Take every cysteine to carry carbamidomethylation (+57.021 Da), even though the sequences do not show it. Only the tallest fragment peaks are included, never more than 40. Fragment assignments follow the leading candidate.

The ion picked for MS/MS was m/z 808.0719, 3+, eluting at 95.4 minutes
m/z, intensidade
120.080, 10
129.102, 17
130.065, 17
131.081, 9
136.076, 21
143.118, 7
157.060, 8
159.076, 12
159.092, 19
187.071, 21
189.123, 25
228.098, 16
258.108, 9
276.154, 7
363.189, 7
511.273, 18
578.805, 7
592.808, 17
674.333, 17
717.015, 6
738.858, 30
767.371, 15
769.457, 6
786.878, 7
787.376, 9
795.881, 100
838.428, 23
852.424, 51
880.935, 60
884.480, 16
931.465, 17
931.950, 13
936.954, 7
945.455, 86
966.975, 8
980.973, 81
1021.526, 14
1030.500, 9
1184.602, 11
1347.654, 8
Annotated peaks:
131.081  internal SA-CO
136.076  imm Y
159.076  internal SA
187.071  internal EG
189.123  y2
258.108  internal GEA
276.154  y3
363.189  y4
511.273  b9^2+
592.808  b10^2+
674.333  b11^2+
738.858  b12^2+
767.371  b13^2+
769.457  b7
786.878  b14-H2O^2+
787.376  b14-NH3^2+
795.881  b14^2+
852.424  b15^2+
880.935  b16^2+
884.480  b8
936.954  b17-NH3^2+
945.455  b17^2+
980.973  b18^2+
1021.526  b9
1030.500  b19^2+
1184.602  b10
1347.654  b11
Suggested sequence: GRILTVEDHYYEGGIGEAVSSAV
Est. probability: 99%
Modifications: none
Chemical formula: C106H164N28O37
Mass error: +5.2 ppm
Intensity explained: 80%
Backbone bonds with an ion: 15 of 22
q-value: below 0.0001
Taxon: Homo sapiens
Precursor neutral mass: 2421.194 Da

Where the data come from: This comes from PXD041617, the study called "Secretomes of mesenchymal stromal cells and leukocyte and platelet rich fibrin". The sample analysed here came from Homo sapiens. Experimental condition: material: L-PRF conditioned medium; extract: conditioned medium, 3 kDa ultrafiltration. Digested with trypsin. Run on LTQ Orbitrap Elite, fragmented with HCD.